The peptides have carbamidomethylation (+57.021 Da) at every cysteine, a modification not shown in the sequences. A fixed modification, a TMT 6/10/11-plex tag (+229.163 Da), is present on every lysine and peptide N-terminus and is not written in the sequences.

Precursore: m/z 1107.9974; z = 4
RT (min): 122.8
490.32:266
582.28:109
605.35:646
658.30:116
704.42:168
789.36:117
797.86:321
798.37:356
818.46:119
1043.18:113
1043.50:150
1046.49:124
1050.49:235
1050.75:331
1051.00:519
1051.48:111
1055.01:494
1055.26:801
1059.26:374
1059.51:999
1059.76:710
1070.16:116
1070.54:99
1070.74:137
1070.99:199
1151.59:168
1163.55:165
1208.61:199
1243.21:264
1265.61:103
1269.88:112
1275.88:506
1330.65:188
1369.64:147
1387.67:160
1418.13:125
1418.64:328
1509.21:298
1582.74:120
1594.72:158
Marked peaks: y2 +NK (490.32), y3 +D (605.35), y4 +V (704.42), y5 +N (818.46), y21²⁺ (1418.13), b8 (1163.55), b12 (1594.72), y9-H3PO4²⁺ (658.30), y21²⁺ 13C (1418.64)
ID: TFDDNNNLTDNTPLINRLNDENNEFS(ph)S(ph)NNVDNK - 90%
Modifications: phosphorylation on S26 and phosphorylation on S27
Calculated mass: 4427.9586 Da
Mass error: +0.4 ppm
Share of listed intensity explained: 19%
Cleavages seen: 6 of 32
Protein: DNA topoisomerase 2 (PF3D7_1433500, Q8ILC8)
Order taken from the database: T1-L8, T9-T12, P13-N28, N32-K33

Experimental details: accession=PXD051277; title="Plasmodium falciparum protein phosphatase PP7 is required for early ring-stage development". This sample is of Plasmodium falciparum 3D7 origin. The proteins had been digested by trypsin. The measurements used Orbitrap Eclipse as the mass spectrometer and CID for fragmentation.